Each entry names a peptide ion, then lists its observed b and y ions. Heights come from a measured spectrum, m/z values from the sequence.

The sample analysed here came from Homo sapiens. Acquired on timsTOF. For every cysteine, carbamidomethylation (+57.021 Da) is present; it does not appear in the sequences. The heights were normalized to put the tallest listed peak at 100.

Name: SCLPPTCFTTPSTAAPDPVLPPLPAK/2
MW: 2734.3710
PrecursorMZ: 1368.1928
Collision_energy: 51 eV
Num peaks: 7
622.392 91 y6
735.476 55 y7
931.598 37 y9
1064.454 52 b9
1143.677 100 y11
1165.502 43 b10
1386.799 30 y14

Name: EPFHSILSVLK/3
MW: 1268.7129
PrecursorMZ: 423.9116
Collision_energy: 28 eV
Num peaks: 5
446.297 35 y4
511.230 58 b4
559.381 54 y5
672.465 26 y6
759.497 100 y7

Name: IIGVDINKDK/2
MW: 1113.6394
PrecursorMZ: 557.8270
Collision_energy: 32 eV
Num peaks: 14
227.175 10 b2
262.140 8 y2
284.197 17 b3
383.265 4 b4
390.235 13 y3
498.292 4 b5
504.278 11 y4
611.376 5 b6
617.362 14 y5
732.389 14 y6
831.457 22 y7
888.479 100 y8
968.541 4 b9
1001.563 5 y9

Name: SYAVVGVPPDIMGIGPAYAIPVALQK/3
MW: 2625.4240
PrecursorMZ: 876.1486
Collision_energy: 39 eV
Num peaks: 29
251.103 49 b2
275.171 35 y2
322.140 34 b3
388.255 15 y3
421.208 42 b4
459.293 20 y4
520.277 21 b5
577.298 21 b6
585.848 21 y11^2
614.358 42 y12^2
655.414 31 y6
670.900 54 y13^2
676.366 53 b7
699.411 42 y14^2
768.498 29 y7
773.419 21 b8
839.535 37 y8
878.987 23 y17^2
976.040 100 y19^2
1002.598 23 y9
1025.574 44 y20^2
1054.085 31 y21^2
1073.635 33 y10
1103.619 24 y22^2
1170.688 14 y11
1227.710 16 y12
1229.623 23 b12
1397.815 47 y14
1399.729 18 b14